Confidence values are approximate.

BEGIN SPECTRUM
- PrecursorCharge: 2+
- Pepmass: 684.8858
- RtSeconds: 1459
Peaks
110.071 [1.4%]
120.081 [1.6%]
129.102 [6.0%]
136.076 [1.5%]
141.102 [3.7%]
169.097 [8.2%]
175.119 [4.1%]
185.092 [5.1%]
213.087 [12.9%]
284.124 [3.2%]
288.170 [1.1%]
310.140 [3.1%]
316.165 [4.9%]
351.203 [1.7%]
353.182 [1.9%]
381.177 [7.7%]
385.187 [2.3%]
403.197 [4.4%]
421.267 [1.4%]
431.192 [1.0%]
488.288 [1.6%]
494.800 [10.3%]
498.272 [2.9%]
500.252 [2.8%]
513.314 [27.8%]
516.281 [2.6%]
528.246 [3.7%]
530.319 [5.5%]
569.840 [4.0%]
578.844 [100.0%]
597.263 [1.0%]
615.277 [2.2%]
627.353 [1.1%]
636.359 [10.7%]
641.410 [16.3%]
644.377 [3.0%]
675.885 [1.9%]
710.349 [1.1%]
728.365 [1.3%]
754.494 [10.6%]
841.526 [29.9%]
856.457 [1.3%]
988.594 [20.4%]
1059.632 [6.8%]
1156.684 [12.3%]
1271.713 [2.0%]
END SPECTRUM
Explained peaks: 175.119 = y1, 513.314 = y5, 641.410 = y6, 754.494 = y7, 841.526 = y8, 421.267 = y8^2, 988.594 = y9, 494.800 = y9^2, 1059.632 = y10, 530.319 = y10^2, 1156.684 = y11, 578.844 = y11^2, 1271.713 = y12, 636.359 = y12^2, 213.087 = b2, 310.140 = b3, 381.177 = b4, 528.246 = b5, 615.277 = b6, 728.365 = b7, 856.457 = b8, 569.840 = y11-H2O^2, 627.353 = y12-H2O^2, 597.263 = b6-H2O, 710.349 = b7-H2O, 185.092 = a2, 353.182 = a4, 500.252 = a5, 675.885 = parent-H2O^2, 141.102 = int PA-CO, 169.097 = int PA, 284.124 = int DPA, 316.165 = int PAF, 403.197 = int PAFS, 431.192 = int DPAF, 516.281 = int PAFSL, 644.377 = int PAFSLK, 120.081 = imm(F)
Best hit: PDPAFSLKPVAAR (0.99)
Mods: none
Elemental formula: C63H101N17O17
Precursor error: +0.7 ppm
Bonds covered: 9 of 12
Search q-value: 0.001
Protein: Phosphoglycerate kinase (pgk, B2UKW8)
Protein positions: 67-79
Taxon: Akkermansia muciniphila
Residues whose order the peaks leave open: P9-A12

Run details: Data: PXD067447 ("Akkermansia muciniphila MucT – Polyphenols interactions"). The biological material was derived from Akkermansia muciniphila ATCC BAA-835. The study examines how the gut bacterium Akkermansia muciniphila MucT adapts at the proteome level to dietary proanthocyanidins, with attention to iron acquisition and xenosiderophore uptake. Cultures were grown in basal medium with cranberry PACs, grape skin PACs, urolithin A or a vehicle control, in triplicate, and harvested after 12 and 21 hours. Experimental condition: strain: MucT (ATCC BAA-835); material: cells; medium: basal medium; treatment: vehicle control; time: 21 h. Proteins were cut into peptides with trypsin. For these measurements the instrument was Orbitrap Exploris 480 and fragmentation was done by HCD.